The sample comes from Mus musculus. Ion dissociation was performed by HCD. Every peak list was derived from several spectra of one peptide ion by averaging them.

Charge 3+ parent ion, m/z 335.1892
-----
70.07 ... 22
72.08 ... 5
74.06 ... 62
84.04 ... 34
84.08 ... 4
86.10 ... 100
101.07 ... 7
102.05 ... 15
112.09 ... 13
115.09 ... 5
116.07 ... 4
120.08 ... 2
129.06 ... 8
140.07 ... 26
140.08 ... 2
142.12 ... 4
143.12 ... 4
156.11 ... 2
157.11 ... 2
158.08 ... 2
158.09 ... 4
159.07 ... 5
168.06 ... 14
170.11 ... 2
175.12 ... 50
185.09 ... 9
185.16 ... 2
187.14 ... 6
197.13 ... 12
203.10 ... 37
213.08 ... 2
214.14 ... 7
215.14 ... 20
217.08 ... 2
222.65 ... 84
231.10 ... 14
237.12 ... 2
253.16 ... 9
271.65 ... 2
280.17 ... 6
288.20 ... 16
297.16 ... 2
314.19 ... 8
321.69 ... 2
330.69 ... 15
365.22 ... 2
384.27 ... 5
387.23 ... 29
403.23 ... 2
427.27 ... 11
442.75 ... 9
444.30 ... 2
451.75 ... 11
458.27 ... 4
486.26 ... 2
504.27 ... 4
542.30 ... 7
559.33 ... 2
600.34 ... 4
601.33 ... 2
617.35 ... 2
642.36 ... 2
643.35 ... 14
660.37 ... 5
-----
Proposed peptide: TELTDRIR
ID confidence: 90%
Lower-ranked matches: TEITDLRR - 10%
Modifications: none | Elemental formula: C41H74N14O15 | Theoretical neutral mass: 1002.5458 Da | Cleavages seen: 7 of 7 | Order not shown by the fragments: none
Ion assignments, assuming the first:
mz,ion
175.12,y_1
288.20,y_2
444.30,y_3
222.65,y_3++
559.33,y_4
280.17,y_4++
660.37,y_5
330.69,y_5++
387.23,y_6++
451.75,y_7++
231.10,b_2
157.11,y_1-H2O
158.09,y_1-NH3
427.27,y_3-NH3
214.14,y_3-NH3++
542.30,y_4-NH3
271.65,y_4-NH3++
642.36,y_5-H2O
643.35,y_5-NH3
321.69,y_5-H2O++
442.75,y_7-H2O++
213.08,b_2-H2O
74.06,a_1
203.10,a_2
187.14,int(LT-CO)
197.13,int(LT-H2O)
215.14,int(LT)
217.08,int(TD)
486.26,int(LTDR)
84.04,Imm-E-H2O
86.10,Imm-L/I
102.05,Imm-E
112.09,Imm-R-NH3